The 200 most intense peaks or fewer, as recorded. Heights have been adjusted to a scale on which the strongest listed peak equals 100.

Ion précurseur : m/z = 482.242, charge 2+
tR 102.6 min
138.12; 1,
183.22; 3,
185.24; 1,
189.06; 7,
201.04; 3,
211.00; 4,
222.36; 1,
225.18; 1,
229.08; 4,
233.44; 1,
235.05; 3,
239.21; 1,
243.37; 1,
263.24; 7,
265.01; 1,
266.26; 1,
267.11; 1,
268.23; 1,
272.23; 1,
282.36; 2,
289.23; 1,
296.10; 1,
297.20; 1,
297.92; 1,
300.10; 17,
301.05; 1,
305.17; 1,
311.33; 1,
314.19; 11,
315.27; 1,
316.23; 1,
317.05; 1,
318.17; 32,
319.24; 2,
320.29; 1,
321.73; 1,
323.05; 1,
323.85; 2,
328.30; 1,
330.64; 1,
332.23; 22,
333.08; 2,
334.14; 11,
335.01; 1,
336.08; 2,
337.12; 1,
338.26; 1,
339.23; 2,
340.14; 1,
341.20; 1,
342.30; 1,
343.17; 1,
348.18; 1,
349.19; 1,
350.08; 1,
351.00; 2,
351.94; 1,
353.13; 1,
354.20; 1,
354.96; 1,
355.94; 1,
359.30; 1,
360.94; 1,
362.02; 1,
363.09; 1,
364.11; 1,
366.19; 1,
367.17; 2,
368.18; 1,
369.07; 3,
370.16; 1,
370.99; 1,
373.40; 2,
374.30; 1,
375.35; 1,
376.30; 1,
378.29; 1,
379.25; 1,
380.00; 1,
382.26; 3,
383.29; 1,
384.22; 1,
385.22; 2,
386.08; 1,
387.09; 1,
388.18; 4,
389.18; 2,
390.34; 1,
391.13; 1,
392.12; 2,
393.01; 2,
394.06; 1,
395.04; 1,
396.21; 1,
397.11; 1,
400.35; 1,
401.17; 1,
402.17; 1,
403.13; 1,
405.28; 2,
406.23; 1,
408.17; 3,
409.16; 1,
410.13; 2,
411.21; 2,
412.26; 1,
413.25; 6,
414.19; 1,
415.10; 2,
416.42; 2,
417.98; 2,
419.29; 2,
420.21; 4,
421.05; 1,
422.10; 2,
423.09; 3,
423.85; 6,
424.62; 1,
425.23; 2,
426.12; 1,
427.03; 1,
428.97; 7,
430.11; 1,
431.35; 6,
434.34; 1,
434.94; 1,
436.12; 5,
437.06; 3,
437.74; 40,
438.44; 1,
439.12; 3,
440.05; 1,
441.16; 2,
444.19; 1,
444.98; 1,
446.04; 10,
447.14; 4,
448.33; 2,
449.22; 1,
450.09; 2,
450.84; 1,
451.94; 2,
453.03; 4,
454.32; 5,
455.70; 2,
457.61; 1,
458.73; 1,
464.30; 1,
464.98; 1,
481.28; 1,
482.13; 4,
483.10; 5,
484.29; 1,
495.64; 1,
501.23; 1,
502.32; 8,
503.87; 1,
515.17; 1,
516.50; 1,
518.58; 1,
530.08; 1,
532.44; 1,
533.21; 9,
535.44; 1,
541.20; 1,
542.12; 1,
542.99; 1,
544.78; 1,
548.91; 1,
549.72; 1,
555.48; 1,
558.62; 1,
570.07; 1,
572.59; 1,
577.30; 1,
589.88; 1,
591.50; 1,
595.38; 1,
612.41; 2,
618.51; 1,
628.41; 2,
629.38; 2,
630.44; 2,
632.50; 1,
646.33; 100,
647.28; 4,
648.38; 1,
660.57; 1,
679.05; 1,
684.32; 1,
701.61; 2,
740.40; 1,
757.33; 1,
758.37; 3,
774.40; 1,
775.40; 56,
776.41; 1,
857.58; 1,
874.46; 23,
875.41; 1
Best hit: DFAQALEVA
Confidence in the match: high
Mods: none; Molecular formula: C43H66N10O15; Cleavages seen: 7 of 8; Source protein: Homocysteine synthase (met17, O13326); Precursor neutral mass: 962.469 Da; Order taken from the database: D1-F2
Peak assignments:
646.33 b6
775.40 b7
318.17 y3
874.46 b8
300.10 y3-H2O
334.14 b3
533.21 b5
502.32 y5
189.06 y2
263.24 b2
413.25 y4-H2O
431.35 y4
647.28 b6 isotope
235.05 a2
758.37 b7-NH3
612.41 y6-H2O
629.38 b6-NH3
776.41 b7 isotope
875.41 b8 isotope
414.19 y4-H2O isotope

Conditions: Source organism: Schizosaccharomyces pombe OY26. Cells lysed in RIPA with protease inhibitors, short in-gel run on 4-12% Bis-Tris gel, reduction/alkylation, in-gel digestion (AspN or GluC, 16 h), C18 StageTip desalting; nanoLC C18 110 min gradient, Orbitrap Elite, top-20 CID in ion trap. Cleaved with Asp-N. Setup: LTQ Orbitrap Elite, CID. Low-resolution MS/MS; allow 0.5 m/z on fragment masses.